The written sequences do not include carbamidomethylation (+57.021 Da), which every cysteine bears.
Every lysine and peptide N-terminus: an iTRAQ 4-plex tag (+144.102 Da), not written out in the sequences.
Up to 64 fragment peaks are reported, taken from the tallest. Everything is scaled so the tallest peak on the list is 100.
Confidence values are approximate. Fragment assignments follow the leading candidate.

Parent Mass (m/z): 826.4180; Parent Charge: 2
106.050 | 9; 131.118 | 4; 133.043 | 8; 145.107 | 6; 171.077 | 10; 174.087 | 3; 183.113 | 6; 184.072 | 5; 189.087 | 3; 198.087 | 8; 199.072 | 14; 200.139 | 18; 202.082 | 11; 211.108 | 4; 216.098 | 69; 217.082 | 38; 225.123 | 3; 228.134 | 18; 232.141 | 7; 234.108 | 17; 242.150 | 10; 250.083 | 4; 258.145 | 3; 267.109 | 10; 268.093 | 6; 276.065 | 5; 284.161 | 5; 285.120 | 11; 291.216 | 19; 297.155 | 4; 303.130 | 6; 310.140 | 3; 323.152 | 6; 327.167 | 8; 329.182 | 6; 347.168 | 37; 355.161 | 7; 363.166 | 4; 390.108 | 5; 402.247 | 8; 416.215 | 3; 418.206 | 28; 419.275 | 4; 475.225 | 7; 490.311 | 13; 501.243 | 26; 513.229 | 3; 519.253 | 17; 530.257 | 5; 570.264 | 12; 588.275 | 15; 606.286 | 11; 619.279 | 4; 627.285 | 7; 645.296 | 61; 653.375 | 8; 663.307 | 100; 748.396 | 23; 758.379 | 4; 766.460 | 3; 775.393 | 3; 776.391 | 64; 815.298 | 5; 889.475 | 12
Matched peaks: 106.050 (y1+) | 234.108 (y2+) | 232.141 (b1+) | 347.168 (b2+) | 418.206 (b3+) | 519.253 (b4+) | 606.286 (b5+) | 663.307 (b6+) | 776.391 (b7+) | 889.475 (b8+) | 216.098 (y2-H2O+) | 217.082 (y2-NH3+) | 329.182 (y3-H2O+) | 501.243 (b4-H2O+) | 588.275 (b5-H2O+) | 645.296 (b6-H2O+) | 758.379 (b7-H2O+) | 748.396 (a7+) | 171.077 (internal TS-H2O) | 174.087 (internal NS-CO) | 184.072 (internal NS-H2O) | 189.087 (internal TS) | 200.139 (internal LN-CO) | 202.082 (internal NS) | 228.134 (internal LN) | 242.150 (internal IQ) | 258.145 (internal SGI) | 285.120 (internal NST-H2O) | 303.130 (internal NST) | 416.215 (internal LNST)
Proposed sequence: SDATSGILNSTNIQS - 99%
Mods: only the fixed ones | Chemical formula: C64[13C]3H114N19[15N]O28 | Matched intensity: 75% | Backbone bonds with an ion: 10 of 14 | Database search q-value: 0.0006 | Source protein: Protein regulator of cytokinesis 1 (PRC1, O43663) | Species: Homo sapiens | Precursor neutral mass: 1650.821 Da | Order taken from the database: N9-I13

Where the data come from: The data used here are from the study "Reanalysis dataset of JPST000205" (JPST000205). The sample was taken from Homo sapiens. Conditions of this sample: strain: HCT116; material: cells; health: colorectal cancer; itraq mix: metastatic clone (116, 117) vs non-metastatic parent clone (114, 115). Protease used: trypsin. Spectra from LTQ Orbitrap Velos.